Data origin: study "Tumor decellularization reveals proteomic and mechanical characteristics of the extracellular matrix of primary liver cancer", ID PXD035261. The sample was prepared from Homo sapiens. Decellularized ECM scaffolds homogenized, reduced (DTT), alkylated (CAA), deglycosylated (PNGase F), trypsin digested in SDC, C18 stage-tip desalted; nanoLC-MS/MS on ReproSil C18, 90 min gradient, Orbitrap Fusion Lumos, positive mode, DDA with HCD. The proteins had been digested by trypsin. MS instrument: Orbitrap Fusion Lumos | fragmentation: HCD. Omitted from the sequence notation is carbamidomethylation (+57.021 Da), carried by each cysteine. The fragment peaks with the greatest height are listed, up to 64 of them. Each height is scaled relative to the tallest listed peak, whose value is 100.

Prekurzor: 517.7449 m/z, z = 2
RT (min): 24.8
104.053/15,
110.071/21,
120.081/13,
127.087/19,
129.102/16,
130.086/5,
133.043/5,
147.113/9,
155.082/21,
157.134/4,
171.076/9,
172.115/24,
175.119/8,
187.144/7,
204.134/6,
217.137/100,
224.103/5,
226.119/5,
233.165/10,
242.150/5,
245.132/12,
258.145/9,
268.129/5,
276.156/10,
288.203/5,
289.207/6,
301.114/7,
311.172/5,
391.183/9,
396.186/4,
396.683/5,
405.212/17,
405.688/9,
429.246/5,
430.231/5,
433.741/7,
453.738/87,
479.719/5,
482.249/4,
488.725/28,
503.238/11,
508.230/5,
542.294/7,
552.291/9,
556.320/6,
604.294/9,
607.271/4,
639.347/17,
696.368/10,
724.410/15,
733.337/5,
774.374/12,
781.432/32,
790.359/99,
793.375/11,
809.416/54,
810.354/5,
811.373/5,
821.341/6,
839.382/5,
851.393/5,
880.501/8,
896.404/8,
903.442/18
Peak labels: {"147.113": "y1", "276.156": "y2", "391.183": "y3", "604.294": "y5", "733.337": "y6", "790.359": "y7", "903.442": "y8", "245.132": "b2", "129.102": "y1-H2O", "130.086": "y1-NH3", "258.145": "y2-H2O", "217.137": "a2", "301.114": "int. GEN", "104.053": "imm M"}
Peptide: MIGENVDEK (0.99)
Modifications: none | Chemical formula: C42H71N11O17S | Error: +0.2 ppm | Backbone bonds with an ion: 7 of 8 | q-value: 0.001 | From protein: Carbamoyl-phosphate synthase [ammonia], mitochondrial (CPS1, P31327) | Taxon: Homo sapiens | Measured neutral mass: 1033.475 Da | Peptide ends: one end was not made by the enzyme | Residues whose order the peaks leave open: N5-V6